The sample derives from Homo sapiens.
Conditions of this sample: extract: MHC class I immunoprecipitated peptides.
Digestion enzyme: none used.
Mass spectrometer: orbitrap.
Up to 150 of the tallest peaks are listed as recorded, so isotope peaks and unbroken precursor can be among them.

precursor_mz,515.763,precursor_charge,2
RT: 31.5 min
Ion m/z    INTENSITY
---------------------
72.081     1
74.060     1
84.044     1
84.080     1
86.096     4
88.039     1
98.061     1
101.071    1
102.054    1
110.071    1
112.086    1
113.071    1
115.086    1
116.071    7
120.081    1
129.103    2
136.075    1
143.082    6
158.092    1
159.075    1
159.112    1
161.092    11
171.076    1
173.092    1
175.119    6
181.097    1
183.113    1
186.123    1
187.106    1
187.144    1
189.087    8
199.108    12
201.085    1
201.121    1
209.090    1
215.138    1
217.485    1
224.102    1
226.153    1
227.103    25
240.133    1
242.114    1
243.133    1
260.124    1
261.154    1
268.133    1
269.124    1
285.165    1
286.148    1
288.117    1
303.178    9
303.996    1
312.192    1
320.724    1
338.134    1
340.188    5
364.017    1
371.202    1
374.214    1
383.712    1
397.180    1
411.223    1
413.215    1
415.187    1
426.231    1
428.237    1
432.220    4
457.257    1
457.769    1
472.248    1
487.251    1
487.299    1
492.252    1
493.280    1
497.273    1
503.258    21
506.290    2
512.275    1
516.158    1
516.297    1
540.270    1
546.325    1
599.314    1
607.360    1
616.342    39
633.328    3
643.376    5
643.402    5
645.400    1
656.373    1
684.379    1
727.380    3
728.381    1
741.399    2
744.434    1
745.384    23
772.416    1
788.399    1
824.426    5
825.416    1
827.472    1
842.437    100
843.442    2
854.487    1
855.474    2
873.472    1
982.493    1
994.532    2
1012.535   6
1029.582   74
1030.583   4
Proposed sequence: STPEIAEQR (confidence 0.99)
Mods: none
Elemental formula: C42H71N13O17
Share of listed intensity explained: 66%
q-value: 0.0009
Protein's organism: Homo sapiens
Order taken from the database: none
Fragment ions:
842.437	y7
616.342	y5
227.103	int(PE)
745.384	y6
503.258	y4
199.108	int(TP)
161.092	a2
303.178	y2
189.087	b2
175.119	y1
340.188	int(PEI)
824.426	y7-18
432.220	y3
86.096	L/I immonium
727.380	y6-18
843.442	y7 M+1
112.086	R-17 immonium
171.076	b2-18
540.270	int(PEIAE)
158.092	y1-17
286.148	y2-17
411.223	int(PEIA)
201.085	int(AE)
74.060	T immonium
101.071	Q immonium
825.416	y7-17
173.092	int(AE-28)
215.138	int(EI-28)
415.187	b4
84.044	E-18 immonium
102.054	E immonium
209.090	int(PE-18)
472.248	y8^2
285.165	y2-18
243.133	int(EI)
181.097	int(TP-18)
728.381	y6-18 M+1
268.133	b3-18